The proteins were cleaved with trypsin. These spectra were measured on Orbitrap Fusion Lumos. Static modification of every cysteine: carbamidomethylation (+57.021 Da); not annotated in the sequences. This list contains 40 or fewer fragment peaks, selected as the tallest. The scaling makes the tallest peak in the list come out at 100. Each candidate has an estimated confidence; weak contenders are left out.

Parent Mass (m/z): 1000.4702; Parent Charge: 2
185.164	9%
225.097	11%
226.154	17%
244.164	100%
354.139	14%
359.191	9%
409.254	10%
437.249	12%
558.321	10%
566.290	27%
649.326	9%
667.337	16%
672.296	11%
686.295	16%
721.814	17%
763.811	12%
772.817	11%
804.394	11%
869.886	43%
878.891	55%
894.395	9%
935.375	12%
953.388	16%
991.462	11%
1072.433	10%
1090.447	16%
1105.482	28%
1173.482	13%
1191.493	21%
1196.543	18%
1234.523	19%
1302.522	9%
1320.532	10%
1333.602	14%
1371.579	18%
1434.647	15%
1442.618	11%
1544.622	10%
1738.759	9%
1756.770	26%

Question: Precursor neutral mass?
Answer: Take the m/z, subtract 1.00728, multiply what remains by 2, and you get 1998.926 Da.

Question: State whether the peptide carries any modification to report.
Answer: No, none.

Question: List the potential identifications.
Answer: VISHETHGEDEHAAKDPK (99%)

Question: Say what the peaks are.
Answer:
185.164  a2
225.097  internal-SH
226.154  y2-H2O
244.164  y2
354.139  internal-SHE
359.191  y3
409.254  a4
437.249  b4
558.321  y5
566.290  b5
649.326  b6-H2O
667.337  b6
686.295  b12²⁺
721.814  b13²⁺
804.394  b7
869.886  b16-H2O²⁺
878.891  b16²⁺
894.395  y16²⁺
991.462  precursor-H2O²⁺
1105.482  b10
1196.543  y11
1234.523  b11
1333.602  y12
1371.579  b12
1434.647  y13
1442.618  b13
1738.759  b16-H2O
1756.770  b16

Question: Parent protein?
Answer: ATP synthase subunit a (atpB, A5FL30), residues 44 to 61.

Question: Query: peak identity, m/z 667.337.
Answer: The peak at m/z 667.337 belongs to b6, i.e. the first 6 residues (VISHET), charge 1+.

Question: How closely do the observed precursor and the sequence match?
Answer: m/z calculated: 1000.4770. Resulting error: -6.8 ppm.